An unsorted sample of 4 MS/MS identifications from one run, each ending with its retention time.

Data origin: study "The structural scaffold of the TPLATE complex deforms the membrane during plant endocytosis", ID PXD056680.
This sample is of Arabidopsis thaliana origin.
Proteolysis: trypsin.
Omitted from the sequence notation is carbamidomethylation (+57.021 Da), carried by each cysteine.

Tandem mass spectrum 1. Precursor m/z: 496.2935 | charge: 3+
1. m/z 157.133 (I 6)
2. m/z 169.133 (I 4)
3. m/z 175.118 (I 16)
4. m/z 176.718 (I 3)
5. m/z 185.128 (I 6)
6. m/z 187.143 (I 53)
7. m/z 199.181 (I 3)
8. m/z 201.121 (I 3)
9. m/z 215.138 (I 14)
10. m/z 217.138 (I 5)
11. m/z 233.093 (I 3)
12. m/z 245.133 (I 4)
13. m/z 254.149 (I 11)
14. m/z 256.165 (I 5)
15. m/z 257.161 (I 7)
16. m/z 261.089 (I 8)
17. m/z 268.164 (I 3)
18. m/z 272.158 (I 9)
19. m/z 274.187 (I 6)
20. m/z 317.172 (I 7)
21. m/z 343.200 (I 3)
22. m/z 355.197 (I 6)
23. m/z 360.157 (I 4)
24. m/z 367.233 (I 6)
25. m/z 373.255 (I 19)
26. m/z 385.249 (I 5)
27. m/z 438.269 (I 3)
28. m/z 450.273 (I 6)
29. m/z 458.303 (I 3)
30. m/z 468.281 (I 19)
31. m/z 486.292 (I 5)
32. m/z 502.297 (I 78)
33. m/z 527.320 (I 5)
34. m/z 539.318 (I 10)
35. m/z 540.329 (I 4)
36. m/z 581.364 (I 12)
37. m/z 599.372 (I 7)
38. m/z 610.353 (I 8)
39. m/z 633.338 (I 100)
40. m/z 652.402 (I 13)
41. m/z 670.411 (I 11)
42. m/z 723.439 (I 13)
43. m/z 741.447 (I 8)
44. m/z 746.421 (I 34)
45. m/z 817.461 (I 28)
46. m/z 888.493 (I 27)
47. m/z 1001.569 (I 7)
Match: TIASLLAALMEVVR (near certain)
Identified fragments:
1. m/z 157.133 (I 6) <internal IA-CO>
2. m/z 169.133 (I 4) <n/a>
3. m/z 175.118 (I 16) <y1>
4. m/z 176.718 (I 3) <n/a>
5. m/z 185.128 (I 6) <internal IA>
6. m/z 187.143 (I 53) <a2>
7. m/z 199.181 (I 3) <n/a>
8. m/z 201.121 (I 3) <internal SL>
9. m/z 215.138 (I 14) <b2>
10. m/z 217.138 (I 5) <internal LM-CO>
11. m/z 233.093 (I 3) <internal ME-CO>
12. m/z 245.133 (I 4) <internal LM>
13. m/z 254.149 (I 11) <internal IAS-H2O>
14. m/z 256.165 (I 5) <internal LAA>
15. m/z 257.161 (I 7) <y2-NH3>
16. m/z 261.089 (I 8) <internal ME>
17. m/z 268.164 (I 3) <b3-H2O>
18. m/z 272.158 (I 9) <internal IAS>
19. m/z 274.187 (I 6) <y2>
20. m/z 317.172 (I 7) <y5++>
21. m/z 343.200 (I 3) <n/a>
22. m/z 355.197 (I 6) <b4-H2O>
23. m/z 360.157 (I 4) <internal MEV>
24. m/z 367.233 (I 6) <n/a>
25. m/z 373.255 (I 19) <y3>
26. m/z 385.249 (I 5) <n/a>
27. m/z 438.269 (I 3) <n/a>
28. m/z 450.273 (I 6) <n/a>
29. m/z 458.303 (I 3) <n/a>
30. m/z 468.281 (I 19) <b5-H2O>
31. m/z 486.292 (I 5) <b5>
32. m/z 502.297 (I 78) <y4>
33. m/z 527.320 (I 5) <n/a>
34. m/z 539.318 (I 10) <n/a>
35. m/z 540.329 (I 4) <n/a>
36. m/z 581.364 (I 12) <b6-H2O>
37. m/z 599.372 (I 7) <b6>
38. m/z 610.353 (I 8) <n/a>
39. m/z 633.338 (I 100) <y5>
40. m/z 652.402 (I 13) <b7-H2O>
41. m/z 670.411 (I 11) <b7>
42. m/z 723.439 (I 13) <b8-H2O>
43. m/z 741.447 (I 8) <b8>
44. m/z 746.421 (I 34) <y6>
45. m/z 817.461 (I 28) <y7>
46. m/z 888.493 (I 27) <y8>
47. m/z 1001.569 (I 7) <y9>
tR = 166.6 min

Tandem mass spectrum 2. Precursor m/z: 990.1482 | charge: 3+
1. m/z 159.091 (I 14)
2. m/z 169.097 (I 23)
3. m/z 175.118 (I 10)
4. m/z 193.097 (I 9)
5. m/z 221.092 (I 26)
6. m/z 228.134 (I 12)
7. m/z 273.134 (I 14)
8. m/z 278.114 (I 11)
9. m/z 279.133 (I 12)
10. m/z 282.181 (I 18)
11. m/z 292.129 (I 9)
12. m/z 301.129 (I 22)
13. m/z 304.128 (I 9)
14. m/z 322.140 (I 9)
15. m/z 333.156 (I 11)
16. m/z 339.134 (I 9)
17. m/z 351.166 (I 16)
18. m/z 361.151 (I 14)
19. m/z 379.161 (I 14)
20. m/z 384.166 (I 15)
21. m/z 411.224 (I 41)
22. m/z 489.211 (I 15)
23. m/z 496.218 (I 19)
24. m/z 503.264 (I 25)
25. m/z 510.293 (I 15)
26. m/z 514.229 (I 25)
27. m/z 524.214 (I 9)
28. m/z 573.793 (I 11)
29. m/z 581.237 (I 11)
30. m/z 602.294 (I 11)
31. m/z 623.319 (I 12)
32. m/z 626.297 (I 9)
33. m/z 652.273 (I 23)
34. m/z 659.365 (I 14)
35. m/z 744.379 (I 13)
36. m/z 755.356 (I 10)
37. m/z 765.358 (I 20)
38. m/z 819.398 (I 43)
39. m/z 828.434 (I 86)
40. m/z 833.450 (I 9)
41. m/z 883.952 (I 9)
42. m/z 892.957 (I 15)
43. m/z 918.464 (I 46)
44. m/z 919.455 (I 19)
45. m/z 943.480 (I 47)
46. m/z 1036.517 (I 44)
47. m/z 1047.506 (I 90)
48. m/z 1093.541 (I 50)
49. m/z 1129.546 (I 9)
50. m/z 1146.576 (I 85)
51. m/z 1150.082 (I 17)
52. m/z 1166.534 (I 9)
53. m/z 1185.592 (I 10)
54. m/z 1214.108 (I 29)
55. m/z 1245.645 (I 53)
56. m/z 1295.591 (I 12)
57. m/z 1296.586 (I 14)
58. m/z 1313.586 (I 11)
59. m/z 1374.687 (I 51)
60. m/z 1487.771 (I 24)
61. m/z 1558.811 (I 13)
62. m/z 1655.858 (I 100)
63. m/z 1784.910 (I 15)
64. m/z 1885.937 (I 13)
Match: YGTGYGALNWTEPALEVVEVCRPCVK (near certain)
Identified fragments:
1. m/z 159.091 (I 14) <immonium W>
2. m/z 169.097 (I 23) <internal PA>
3. m/z 175.118 (I 10) <n/a>
4. m/z 193.097 (I 9) <a2>
5. m/z 221.092 (I 26) <b2>
6. m/z 228.134 (I 12) <internal LN>
7. m/z 273.134 (I 14) <internal NW-CO>
8. m/z 278.114 (I 11) <internal GYG>
9. m/z 279.133 (I 12) <n/a>
10. m/z 282.181 (I 18) <internal PAL>
11. m/z 292.129 (I 9) <internal YGA>
12. m/z 301.129 (I 22) <internal NW>
13. m/z 304.128 (I 9) <b3-H2O>
14. m/z 322.140 (I 9) <b3>
15. m/z 333.156 (I 11) <n/a>
16. m/z 339.134 (I 9) <n/a>
17. m/z 351.166 (I 16) <a4>
18. m/z 361.151 (I 14) <b4-H2O>
19. m/z 379.161 (I 14) <b4>
20. m/z 384.166 (I 15) <n/a>
21. m/z 411.224 (I 41) <internal EPAL>
22. m/z 489.211 (I 15) <n/a>
23. m/z 496.218 (I 19) <n/a>
24. m/z 503.264 (I 25) <y4>
25. m/z 510.293 (I 15) <internal PALEV>
26. m/z 514.229 (I 25) <internal WTEP>
27. m/z 524.214 (I 9) <b5-H2O>
28. m/z 573.793 (I 11) <y9++>
29. m/z 581.237 (I 11) <b6-H2O>
30. m/z 602.294 (I 11) <n/a>
31. m/z 623.319 (I 12) <n/a>
32. m/z 626.297 (I 9) <n/a>
33. m/z 652.273 (I 23) <b7-H2O>
34. m/z 659.365 (I 14) <y5>
35. m/z 744.379 (I 13) <n/a>
36. m/z 755.356 (I 10) <n/a>
37. m/z 765.358 (I 20) <b8-H2O>
38. m/z 819.398 (I 43) <y6>
39. m/z 828.434 (I 86) <y14++>
40. m/z 833.450 (I 9) <n/a>
41. m/z 883.952 (I 9) <y15-H2O++>
42. m/z 892.957 (I 15) <y15++>
43. m/z 918.464 (I 46) <y7>
44. m/z 919.455 (I 19) <n/a>
45. m/z 943.480 (I 47) <y16++>
46. m/z 1036.517 (I 44) <y17++>
47. m/z 1047.506 (I 90) <y8>
48. m/z 1093.541 (I 50) <y18++>
49. m/z 1129.546 (I 9) <y9-NH3>
50. m/z 1146.576 (I 85) <y9>
51. m/z 1150.082 (I 17) <y19++>
52. m/z 1166.534 (I 9) <b11-H2O>
53. m/z 1185.592 (I 10) <y20++>
54. m/z 1214.108 (I 29) <y21++>
55. m/z 1245.645 (I 53) <y10>
56. m/z 1295.591 (I 12) <n/a>
57. m/z 1296.586 (I 14) <n/a>
58. m/z 1313.586 (I 11) <b12>
59. m/z 1374.687 (I 51) <y11>
60. m/z 1487.771 (I 24) <y12>
61. m/z 1558.811 (I 13) <y13>
62. m/z 1655.858 (I 100) <y14>
63. m/z 1784.910 (I 15) <y15>
64. m/z 1885.937 (I 13) <y16>
tR = 140.1 min

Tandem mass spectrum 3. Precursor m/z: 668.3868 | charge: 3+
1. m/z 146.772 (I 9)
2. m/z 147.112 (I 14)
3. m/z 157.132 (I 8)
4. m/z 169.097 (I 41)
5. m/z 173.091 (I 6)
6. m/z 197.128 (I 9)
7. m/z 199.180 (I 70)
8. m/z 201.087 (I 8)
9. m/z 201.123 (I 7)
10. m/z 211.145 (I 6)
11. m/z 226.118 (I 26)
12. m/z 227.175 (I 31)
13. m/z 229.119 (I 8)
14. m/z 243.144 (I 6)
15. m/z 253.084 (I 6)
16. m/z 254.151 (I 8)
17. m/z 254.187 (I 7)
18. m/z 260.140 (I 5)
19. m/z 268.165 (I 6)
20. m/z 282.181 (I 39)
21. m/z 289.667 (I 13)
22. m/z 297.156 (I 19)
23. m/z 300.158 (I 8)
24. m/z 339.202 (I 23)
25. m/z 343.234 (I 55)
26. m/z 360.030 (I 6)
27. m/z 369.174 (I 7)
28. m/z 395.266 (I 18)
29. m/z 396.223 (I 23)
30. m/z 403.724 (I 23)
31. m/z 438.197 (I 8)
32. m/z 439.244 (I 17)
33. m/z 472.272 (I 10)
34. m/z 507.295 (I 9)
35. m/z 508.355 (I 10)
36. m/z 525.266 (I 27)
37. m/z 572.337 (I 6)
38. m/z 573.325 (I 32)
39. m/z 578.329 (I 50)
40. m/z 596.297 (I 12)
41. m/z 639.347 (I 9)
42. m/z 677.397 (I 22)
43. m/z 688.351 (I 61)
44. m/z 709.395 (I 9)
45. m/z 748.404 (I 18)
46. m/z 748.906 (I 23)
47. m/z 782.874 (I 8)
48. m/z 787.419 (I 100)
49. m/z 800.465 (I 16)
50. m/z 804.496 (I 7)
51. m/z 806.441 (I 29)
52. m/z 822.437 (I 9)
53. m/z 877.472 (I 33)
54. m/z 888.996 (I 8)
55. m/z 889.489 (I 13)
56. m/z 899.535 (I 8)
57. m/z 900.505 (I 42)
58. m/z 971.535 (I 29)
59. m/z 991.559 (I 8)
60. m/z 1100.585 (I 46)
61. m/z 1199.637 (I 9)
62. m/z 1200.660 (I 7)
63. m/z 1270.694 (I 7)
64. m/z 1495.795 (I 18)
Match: LLPAIPQAVEAIVDTEPVK (near certain)
Identified fragments:
1. m/z 146.772 (I 9) <n/a>
2. m/z 147.112 (I 14) <y1>
3. m/z 157.132 (I 8) <n/a>
4. m/z 169.097 (I 41) <internal PA>
5. m/z 173.091 (I 6) <internal EA-CO>
6. m/z 197.128 (I 9) <internal PV>
7. m/z 199.180 (I 70) <a2>
8. m/z 201.087 (I 8) <internal EA>
9. m/z 201.123 (I 7) <internal VE-CO>
10. m/z 211.145 (I 6) <internal LP>
11. m/z 226.118 (I 26) <internal PQ>
12. m/z 227.175 (I 31) <b2>
13. m/z 229.119 (I 8) <internal VE>
14. m/z 243.144 (I 6) <n/a>
15. m/z 253.084 (I 6) <n/a>
16. m/z 254.151 (I 8) <n/a>
17. m/z 254.187 (I 7) <n/a>
18. m/z 260.140 (I 5) <n/a>
19. m/z 268.165 (I 6) <n/a>
20. m/z 282.181 (I 39) <internal LPA>
21. m/z 289.667 (I 13) <n/a>
22. m/z 297.156 (I 19) <internal PQA>
23. m/z 300.158 (I 8) <internal AVE>
24. m/z 339.202 (I 23) <internal IPQ>
25. m/z 343.234 (I 55) <y3>
26. m/z 360.030 (I 6) <n/a>
27. m/z 369.174 (I 7) <n/a>
28. m/z 395.266 (I 18) <b4>
29. m/z 396.223 (I 23) <internal PQAV>
30. m/z 403.724 (I 23) <n/a>
31. m/z 438.197 (I 8) <n/a>
32. m/z 439.244 (I 17) <n/a>
33. m/z 472.272 (I 10) <y4>
34. m/z 507.295 (I 9) <internal PAIPQ>
35. m/z 508.355 (I 10) <b5>
36. m/z 525.266 (I 27) <internal PQAVE>
37. m/z 572.337 (I 6) <n/a>
38. m/z 573.325 (I 32) <y5>
39. m/z 578.329 (I 50) <internal PAIPQA>
40. m/z 596.297 (I 12) <n/a>
41. m/z 639.347 (I 9) <n/a>
42. m/z 677.397 (I 22) <n/a>
43. m/z 688.351 (I 61) <y6>
44. m/z 709.395 (I 9) <n/a>
45. m/z 748.404 (I 18) <y14++>
46. m/z 748.906 (I 23) <y14++ 13C>
47. m/z 782.874 (I 8) <n/a>
48. m/z 787.419 (I 100) <y7>
49. m/z 800.465 (I 16) <n/a>
50. m/z 804.496 (I 7) <b8>
51. m/z 806.441 (I 29) <n/a>
52. m/z 822.437 (I 9) <n/a>
53. m/z 877.472 (I 33) <n/a>
54. m/z 888.996 (I 8) <y17++>
55. m/z 889.489 (I 13) <y17++ 13C>
56. m/z 899.535 (I 8) <n/a>
57. m/z 900.505 (I 42) <y8>
58. m/z 971.535 (I 29) <y9>
59. m/z 991.559 (I 8) <n/a>
60. m/z 1100.585 (I 46) <y10>
61. m/z 1199.637 (I 9) <y11>
62. m/z 1200.660 (I 7) <n/a>
63. m/z 1270.694 (I 7) <y12>
64. m/z 1495.795 (I 18) <y14>
tR = 149.0 min

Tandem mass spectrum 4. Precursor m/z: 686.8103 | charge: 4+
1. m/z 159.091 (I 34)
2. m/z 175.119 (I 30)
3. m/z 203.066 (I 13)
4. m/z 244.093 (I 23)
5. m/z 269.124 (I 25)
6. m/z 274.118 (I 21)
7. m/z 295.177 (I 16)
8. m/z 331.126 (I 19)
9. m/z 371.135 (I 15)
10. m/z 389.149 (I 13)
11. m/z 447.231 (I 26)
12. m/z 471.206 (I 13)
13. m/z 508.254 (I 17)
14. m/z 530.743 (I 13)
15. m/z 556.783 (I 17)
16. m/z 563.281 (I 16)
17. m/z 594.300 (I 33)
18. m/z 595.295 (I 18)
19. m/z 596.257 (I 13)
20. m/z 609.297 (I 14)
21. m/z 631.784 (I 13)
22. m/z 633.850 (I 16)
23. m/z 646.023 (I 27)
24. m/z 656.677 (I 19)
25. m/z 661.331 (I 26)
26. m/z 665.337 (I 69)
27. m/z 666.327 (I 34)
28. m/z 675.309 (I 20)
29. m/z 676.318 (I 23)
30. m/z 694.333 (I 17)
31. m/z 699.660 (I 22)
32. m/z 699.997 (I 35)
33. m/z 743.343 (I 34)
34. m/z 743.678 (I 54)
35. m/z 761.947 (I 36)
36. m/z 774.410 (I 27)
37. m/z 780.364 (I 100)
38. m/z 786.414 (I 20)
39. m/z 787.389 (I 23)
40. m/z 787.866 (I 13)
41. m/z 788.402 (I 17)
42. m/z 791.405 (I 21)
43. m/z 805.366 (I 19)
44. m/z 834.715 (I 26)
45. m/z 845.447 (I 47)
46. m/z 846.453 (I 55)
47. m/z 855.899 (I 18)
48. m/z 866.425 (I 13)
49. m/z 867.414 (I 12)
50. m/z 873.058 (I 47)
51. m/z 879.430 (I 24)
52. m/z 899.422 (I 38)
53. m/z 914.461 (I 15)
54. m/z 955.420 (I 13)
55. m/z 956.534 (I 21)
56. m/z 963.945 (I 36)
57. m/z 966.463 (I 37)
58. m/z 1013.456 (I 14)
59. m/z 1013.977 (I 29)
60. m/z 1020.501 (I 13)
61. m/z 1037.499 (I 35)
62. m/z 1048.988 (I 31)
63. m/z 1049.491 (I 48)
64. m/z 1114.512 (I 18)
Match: GADSWMAVESHAAEHQASVN[+0.9840]AFSNAR (near certain)
Identified fragments:
1. m/z 159.091 (I 34) <immonium W>
2. m/z 175.119 (I 30) <y1>
3. m/z 203.066 (I 13) <internal DS>
4. m/z 244.093 (I 23) <b3>
5. m/z 269.124 (I 25) <n/a>
6. m/z 274.118 (I 21) <internal SW>
7. m/z 295.177 (I 16) <n/a>
8. m/z 331.126 (I 19) <b4>
9. m/z 371.135 (I 15) <n/a>
10. m/z 389.149 (I 13) <n/a>
11. m/z 447.231 (I 26) <y4>
12. m/z 471.206 (I 13) <n/a>
13. m/z 508.254 (I 17) <n/a>
14. m/z 530.743 (I 13) <n/a>
15. m/z 556.783 (I 17) <n/a>
16. m/z 563.281 (I 16) <n/a>
17. m/z 594.300 (I 33) <y5>
18. m/z 595.295 (I 18) <n/a>
19. m/z 596.257 (I 13) <n/a>
20. m/z 609.297 (I 14) <n/a>
21. m/z 631.784 (I 13) <n/a>
22. m/z 633.850 (I 16) <n/a>
23. m/z 646.023 (I 27) <n/a>
24. m/z 656.677 (I 19) <n/a>
25. m/z 661.331 (I 26) <n/a>
26. m/z 665.337 (I 69) <y6>
27. m/z 666.327 (I 34) <n/a>
28. m/z 675.309 (I 20) <n/a>
29. m/z 676.318 (I 23) <n/a>
30. m/z 694.333 (I 17) <n/a>
31. m/z 699.660 (I 22) <y20+++>
32. m/z 699.997 (I 35) <y20+++ 13C>
33. m/z 743.343 (I 34) <y21+++>
34. m/z 743.678 (I 54) <y21+++ 13C>
35. m/z 761.947 (I 36) <n/a>
36. m/z 774.410 (I 27) <n/a>
37. m/z 780.364 (I 100) <y7>
38. m/z 786.414 (I 20) <n/a>
39. m/z 787.389 (I 23) <n/a>
40. m/z 787.866 (I 13) <n/a>
41. m/z 788.402 (I 17) <n/a>
42. m/z 791.405 (I 21) <n/a>
43. m/z 805.366 (I 19) <y22+++>
44. m/z 834.715 (I 26) <n/a>
45. m/z 845.447 (I 47) <n/a>
46. m/z 846.453 (I 55) <n/a>
47. m/z 855.899 (I 18) <y16++>
48. m/z 866.425 (I 13) <n/a>
49. m/z 867.414 (I 12) <n/a>
50. m/z 873.058 (I 47) <n/a>
51. m/z 879.430 (I 24) <y8>
52. m/z 899.422 (I 38) <y17++>
53. m/z 914.461 (I 15) <n/a>
54. m/z 955.420 (I 13) <y18-NH3++>
55. m/z 956.534 (I 21) <n/a>
56. m/z 963.945 (I 36) <y18++>
57. m/z 966.463 (I 37) <y9>
58. m/z 1013.456 (I 14) <n/a>
59. m/z 1013.977 (I 29) <n/a>
60. m/z 1020.501 (I 13) <n/a>
61. m/z 1037.499 (I 35) <y10>
62. m/z 1048.988 (I 31) <y20++>
63. m/z 1049.491 (I 48) <y20++ 13C>
64. m/z 1114.512 (I 18) <y21++>
tR = 72.2 min